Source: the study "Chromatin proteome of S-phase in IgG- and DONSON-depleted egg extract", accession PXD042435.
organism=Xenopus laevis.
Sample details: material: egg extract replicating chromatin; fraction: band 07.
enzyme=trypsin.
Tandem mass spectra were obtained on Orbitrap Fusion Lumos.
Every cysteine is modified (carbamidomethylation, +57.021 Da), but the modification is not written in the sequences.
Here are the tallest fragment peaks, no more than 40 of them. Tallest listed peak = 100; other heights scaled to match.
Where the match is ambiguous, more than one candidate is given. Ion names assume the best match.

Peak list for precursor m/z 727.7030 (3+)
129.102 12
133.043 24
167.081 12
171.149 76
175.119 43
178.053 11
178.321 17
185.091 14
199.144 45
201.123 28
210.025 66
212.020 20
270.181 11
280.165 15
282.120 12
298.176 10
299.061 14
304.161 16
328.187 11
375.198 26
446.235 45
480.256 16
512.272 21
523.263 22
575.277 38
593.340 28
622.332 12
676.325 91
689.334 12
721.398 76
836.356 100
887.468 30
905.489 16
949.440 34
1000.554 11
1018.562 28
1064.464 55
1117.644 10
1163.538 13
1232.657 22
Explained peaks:
y1 175.119
y2 304.161
y3 375.198
y4 446.235
y5 575.277
y6 676.325
y7 836.356
y8 949.440
y9 1064.464
y10 1163.538
b2 199.144
b5 480.256
b6 593.340
b7 721.398
b9 905.489
b10 1018.562
b11 1117.644
b12 1232.657
b9-H2O 887.468
b10-H2O 1000.554
a2 171.149
internal PS-H2O 167.081
internal PS 185.091
internal SL 201.123
internal PSL-H2O 280.165
internal SGH 282.120
internal PSL 298.176
internal LVD 328.187
internal PSLVD 512.272
immonium C(cam) 133.043
Matches:
1. VVSGHLQPSLVDLCTEAAER (very high)
PTMs: only the fixed ones; Calculated monoisotopic mass: 2180.0896 Da; Intensity explained: 83%; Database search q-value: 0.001; Protein: Nuclear pore complex protein Nup93 (nup93, Q7ZX96); Species: Xenopus laevis; Neutral mass: 2180.087 Da; Residues whose order the peaks leave open: S3-H5, P8-S9